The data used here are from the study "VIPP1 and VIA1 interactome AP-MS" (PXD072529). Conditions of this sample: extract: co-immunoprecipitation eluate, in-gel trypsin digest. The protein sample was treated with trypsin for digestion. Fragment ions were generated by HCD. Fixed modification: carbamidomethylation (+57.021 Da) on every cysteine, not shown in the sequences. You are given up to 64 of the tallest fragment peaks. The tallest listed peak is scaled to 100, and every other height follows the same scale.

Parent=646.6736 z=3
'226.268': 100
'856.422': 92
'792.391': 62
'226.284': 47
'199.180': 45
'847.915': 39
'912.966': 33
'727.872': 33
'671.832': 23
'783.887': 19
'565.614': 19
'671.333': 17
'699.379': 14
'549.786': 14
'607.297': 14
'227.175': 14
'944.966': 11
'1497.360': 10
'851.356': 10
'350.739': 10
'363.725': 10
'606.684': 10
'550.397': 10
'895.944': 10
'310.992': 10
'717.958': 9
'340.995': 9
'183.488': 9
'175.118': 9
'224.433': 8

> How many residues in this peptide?
Peptide length = 15 residues.

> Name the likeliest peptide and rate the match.
* LLQELQDRNETLFYR	firm, 99%

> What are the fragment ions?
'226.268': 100 unassigned
'856.422': 92 y13^2+
'792.391': 62 y12^2+
'226.284': 47 unassigned
'199.180': 45 a2
'847.915': 39 y13-17^2+
'912.966': 33 y14^2+
'727.872': 33 y11^2+
'671.832': 23 y10^2+ M+1
'783.887': 19 unassigned
'565.614': 19 unassigned
'671.333': 17 y10^2+
'699.379': 14 y5
'549.786': 14 y8^2+
'607.297': 14 y9^2+
'227.175': 14 b2
'944.966': 11 unassigned
'1497.360': 10 unassigned
'851.356': 10 unassigned
'350.739': 10 unassigned
'363.725': 10 unassigned
'606.684': 10 unassigned
'550.397': 10 unassigned
'895.944': 10 unassigned
'310.992': 10 unassigned
'717.958': 9 unassigned
'340.995': 9 unassigned
'183.488': 9 unassigned
'175.118': 9 y1
'224.433': 8 unassigned

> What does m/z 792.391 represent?
At m/z 792.391 the ion is y12^2+, which denotes the last 12 residues (ELQDRNETLFYR), charge 2+.

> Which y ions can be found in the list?
y1, y5, y8, y9, y10, y11, y12, y13 and y14.

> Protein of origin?
Malic enzyme (CHLRE_06g268750v5, A0A2K3DN65, Chlamydomonas reinhardtii), residues 137 to 151.

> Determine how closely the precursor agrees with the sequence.
Calculation gives m/z 646.6742, hence an error of -0.9 ppm.